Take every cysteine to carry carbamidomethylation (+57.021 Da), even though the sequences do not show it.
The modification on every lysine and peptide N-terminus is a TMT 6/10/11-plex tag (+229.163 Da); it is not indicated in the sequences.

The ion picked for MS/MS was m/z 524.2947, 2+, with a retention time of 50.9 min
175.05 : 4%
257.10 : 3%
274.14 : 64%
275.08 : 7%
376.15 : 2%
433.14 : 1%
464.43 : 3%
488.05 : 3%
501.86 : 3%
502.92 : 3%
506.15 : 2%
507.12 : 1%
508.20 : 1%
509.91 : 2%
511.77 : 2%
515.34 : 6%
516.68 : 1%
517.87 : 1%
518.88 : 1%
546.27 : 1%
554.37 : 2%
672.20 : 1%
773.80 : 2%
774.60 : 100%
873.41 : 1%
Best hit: NMALDVR [good]
Modified residues: only the fixed ones; Molecular formula: C41[13C]4H79N12[15N]O13S; Mass error: +0.3 ppm; Intensity explained: 82%; Neutral mass: 1046.575 Da
Identified fragments: y1+ 175.05; y2-NH3+ 257.10; y2+ 274.14; prec-H2O++ 515.34; b3+ 546.27; b5+ 774.60; b6+ 873.41

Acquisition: Organisms in this study: Homo sapiens and Mus musculus. Conditions of this sample: material: hippocampus; tmt channels: Ubqln2 knockout and wild type littermates mixed; method: TMT10-plex SPS-MS3, Orbitrap Fusion; fraction: 4. Proteolytic enzyme: trypsin. The experiment used CID for fragmentation. Fragments were measured at unit resolution, so match them within 0.5 m/z.